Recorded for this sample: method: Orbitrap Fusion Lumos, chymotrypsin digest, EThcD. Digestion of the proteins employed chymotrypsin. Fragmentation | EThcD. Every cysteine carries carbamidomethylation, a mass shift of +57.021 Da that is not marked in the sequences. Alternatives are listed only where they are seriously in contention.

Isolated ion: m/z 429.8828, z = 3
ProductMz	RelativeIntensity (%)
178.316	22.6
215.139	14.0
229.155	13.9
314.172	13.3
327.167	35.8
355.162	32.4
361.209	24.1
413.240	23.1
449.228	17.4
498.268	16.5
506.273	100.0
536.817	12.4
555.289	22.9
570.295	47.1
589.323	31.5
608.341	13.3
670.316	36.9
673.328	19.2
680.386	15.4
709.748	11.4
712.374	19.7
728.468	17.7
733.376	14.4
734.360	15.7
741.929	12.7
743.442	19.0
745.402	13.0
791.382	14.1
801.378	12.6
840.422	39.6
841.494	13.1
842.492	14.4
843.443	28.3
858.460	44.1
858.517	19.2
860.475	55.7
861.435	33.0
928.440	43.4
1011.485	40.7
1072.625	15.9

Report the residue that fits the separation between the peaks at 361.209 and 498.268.
Gap 137.059: histidine (H), residue mass 137.059.

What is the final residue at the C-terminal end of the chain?
It is phenylalanine (F).

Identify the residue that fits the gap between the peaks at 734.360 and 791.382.
The distance between the peaks is 57.022, which fits the residue mass of glycine (G), 57.021.

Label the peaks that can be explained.
215.139 is b2+; 361.209 is c3+; 449.228 is z4+; 498.268 is c4+; 555.289 is c5+; 570.295 is c11++; 670.316 is c6+; 734.360 is z7+; 791.382 is z8+; 840.422 is c8+; 928.440 is z9+; 1011.485 is c10+

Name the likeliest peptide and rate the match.
ITEHGDLGNGKF (99%)

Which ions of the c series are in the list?
c3, c4, c5, c6, c8, c10 and c11.

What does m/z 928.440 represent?
The m/z 928.440 peak is z9+, meaning the last 9 residues (HGDLGNGKF), charge 1+.

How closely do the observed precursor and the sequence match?
Error in ppm: +0.8 (calculated m/z 429.8824).

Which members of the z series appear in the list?
z4, z7, z8 and z9.